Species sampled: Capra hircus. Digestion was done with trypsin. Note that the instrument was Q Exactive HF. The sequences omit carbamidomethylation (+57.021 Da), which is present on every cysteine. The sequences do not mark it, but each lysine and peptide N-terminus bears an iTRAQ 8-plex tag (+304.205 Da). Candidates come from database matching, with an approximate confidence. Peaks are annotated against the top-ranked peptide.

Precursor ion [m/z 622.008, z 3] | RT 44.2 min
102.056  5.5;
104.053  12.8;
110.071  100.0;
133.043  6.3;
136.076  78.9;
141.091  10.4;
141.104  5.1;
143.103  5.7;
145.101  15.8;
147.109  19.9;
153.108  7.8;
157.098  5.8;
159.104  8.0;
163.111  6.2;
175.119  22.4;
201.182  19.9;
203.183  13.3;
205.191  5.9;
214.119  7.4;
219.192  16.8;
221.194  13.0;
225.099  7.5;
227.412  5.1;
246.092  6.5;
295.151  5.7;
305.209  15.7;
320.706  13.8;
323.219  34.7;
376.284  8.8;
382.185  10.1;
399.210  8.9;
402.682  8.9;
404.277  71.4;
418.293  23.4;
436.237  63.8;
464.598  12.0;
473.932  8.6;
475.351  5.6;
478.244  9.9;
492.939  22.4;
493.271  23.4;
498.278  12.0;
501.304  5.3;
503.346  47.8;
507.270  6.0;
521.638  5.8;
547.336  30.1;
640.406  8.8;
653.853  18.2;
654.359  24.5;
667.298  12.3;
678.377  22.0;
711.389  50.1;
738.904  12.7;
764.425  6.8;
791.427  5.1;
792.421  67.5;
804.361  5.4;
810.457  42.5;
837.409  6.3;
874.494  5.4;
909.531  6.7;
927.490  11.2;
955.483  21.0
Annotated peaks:
y1+ +R 175.119
y3+ +SH 399.210
y4+ +V 498.278
y6+ +GV 654.359
y7+ +G 711.389
y8+ +V 810.457
y9+ +V 909.531
b1+ +L 418.293
b2+ +E 547.336
b3+ +M 678.377
b4+ +N 792.421
b5+ +Y 955.483
y2-NH3+ 295.151
y3-NH3+ 382.185
a4+ 764.425
a5+ 927.490
VG internal 157.098
VGG internal 214.119
SH internal 225.099
MN internal 246.092
imm(E) 102.056
imm(M) 104.053
imm(H) 110.071
imm(Y) 136.076
Proposed sequence: LEMNYVVGGVVSHR
Estimated probability: 0.99
PTMs: only the fixed ones
Molecular formula: C75[13C]7H134N23[15N]O23S
Cleavages seen: 11 of 13
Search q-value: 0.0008